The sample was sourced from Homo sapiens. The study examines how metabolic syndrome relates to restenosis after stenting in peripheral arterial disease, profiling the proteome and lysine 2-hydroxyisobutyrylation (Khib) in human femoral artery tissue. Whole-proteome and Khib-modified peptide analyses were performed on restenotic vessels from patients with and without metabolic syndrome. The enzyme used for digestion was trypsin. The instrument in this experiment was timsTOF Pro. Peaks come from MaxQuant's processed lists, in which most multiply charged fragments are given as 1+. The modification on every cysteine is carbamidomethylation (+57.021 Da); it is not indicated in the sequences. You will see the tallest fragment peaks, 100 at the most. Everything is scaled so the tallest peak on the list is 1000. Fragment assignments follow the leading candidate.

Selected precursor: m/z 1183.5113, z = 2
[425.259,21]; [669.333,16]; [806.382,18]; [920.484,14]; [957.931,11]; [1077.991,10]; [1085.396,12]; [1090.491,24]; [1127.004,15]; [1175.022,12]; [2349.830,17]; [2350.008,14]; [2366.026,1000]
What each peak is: 425.26 is y3 +HLR, 669.33 is y5 +ED, 806.38 is y6 +H, 1090.49 is y18 2+, 1085.40 is b9, 2366.03 is precursor
Interpretation: N(deam)AFACFDEEASGFIHEDHLR, fairly high
Chemical formula: C103H144N28O35S | Intensity explained: 92% | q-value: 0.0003 | Precursor neutral mass: 2365.008 Da | Residues the ladder does not order: N1-A2, F3-E9, A10-I14, E16-D17, H18-R20